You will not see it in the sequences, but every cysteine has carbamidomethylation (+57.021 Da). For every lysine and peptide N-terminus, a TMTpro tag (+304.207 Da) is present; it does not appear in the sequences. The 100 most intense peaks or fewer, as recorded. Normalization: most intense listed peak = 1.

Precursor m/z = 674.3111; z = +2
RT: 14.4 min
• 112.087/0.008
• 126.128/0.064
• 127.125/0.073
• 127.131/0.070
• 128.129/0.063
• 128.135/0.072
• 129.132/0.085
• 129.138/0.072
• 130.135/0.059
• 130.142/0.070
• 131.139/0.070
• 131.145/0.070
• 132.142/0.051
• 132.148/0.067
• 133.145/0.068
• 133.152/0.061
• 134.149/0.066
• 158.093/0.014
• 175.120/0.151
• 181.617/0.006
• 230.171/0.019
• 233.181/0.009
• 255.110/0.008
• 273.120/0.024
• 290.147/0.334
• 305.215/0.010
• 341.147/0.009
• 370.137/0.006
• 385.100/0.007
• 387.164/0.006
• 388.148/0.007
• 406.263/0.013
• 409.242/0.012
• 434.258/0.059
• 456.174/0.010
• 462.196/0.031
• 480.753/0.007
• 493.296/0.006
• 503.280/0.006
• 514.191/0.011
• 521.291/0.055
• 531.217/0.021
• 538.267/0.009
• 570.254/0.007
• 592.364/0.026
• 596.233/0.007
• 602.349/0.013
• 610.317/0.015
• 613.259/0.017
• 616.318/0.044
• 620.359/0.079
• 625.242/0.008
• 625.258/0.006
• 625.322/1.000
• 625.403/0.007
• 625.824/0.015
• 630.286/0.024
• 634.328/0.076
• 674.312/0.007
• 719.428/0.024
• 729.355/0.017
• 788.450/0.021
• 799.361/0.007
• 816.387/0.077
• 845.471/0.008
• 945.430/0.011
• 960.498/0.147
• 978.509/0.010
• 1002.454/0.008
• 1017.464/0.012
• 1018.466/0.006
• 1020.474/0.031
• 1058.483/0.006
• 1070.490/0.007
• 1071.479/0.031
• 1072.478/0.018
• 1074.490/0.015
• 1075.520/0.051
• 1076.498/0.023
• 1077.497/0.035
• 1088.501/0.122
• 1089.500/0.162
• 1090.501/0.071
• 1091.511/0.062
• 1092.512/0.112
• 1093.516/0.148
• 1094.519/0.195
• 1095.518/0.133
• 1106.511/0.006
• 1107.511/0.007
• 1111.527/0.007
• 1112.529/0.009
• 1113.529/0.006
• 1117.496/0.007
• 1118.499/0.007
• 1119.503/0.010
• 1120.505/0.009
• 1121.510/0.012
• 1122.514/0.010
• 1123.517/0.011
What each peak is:
175.120	y1 +R
290.147	y2 +D
462.196	y4 +GD
434.258	b1 +E
521.291	b2 +S
620.359	b3 +V
719.428	b4 +V
1058.483	b7 +S(ph)GD
158.093	y1-NH3
273.120	y2-NH3
387.164	y3-H2O
388.148	y3-NH3
531.217	y5-H3PO4
630.286	y6-H3PO4
729.355	y7-H3PO4
816.387	y8-H3PO4
503.280	b2-H2O
602.349	b3-H2O
788.450	b5-H3PO4
845.471	b6-H3PO4
960.498	b7-H3PO4
1075.520	b8-H3PO4
406.263	a1
493.296	a2
592.364	a3
625.322	parent-H3PO4(2+)
674.312	parent(2+)
112.087	immonium R-NH3
305.215	tag ion
126.128	reporter ion
127.125	reporter ion
127.131	reporter ion
128.129	reporter ion
128.135	reporter ion
129.132	reporter ion
129.138	reporter ion
130.135	reporter ion
130.142	reporter ion
131.139	reporter ion
131.145	reporter ion
132.142	reporter ion
132.148	reporter ion
133.145	reporter ion
133.152	reporter ion
134.149	reporter ion
625.824	parent-H3PO4(2+) iso1
Candidates:
1. ESVVS(ph)GDDR, confident, 99%
Mods: phosphorylation on S5
Theoretical neutral mass: 1346.6040 Da
Mass error: +2.7 ppm
Matched intensity: 67%
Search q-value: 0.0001
Residues the ladder does not order: G6-D7

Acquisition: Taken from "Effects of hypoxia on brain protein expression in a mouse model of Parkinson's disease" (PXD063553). Organism: Mus musculus. The study tests whether chronic continuous hypoxia (11% oxygen) prevents neurodegeneration in a mouse Parkinson's disease model made by intrastriatal injection of alpha-synuclein preformed fibrils, with alpha-synuclein monomer as the control. Substantia nigra proteomes and phosphoproteomes from four groups (monomer or fibril injection, each under normoxia or hypoxia) were quantified by TMTpro multiplexing. Recorded for this sample: strain: C57BL/6J; material: substantia nigra; extract: phosphopeptide enrichment (Fe-NTA); method: TMTpro multiplex, Orbitrap LC-MS/MS; mixed conditions: alpha-synuclein monomer or preformed fibril injection, normoxia (21% oxygen) or hypoxia (11% oxygen). The sample was digested using trypsin. Note that fragmentation was by HCD.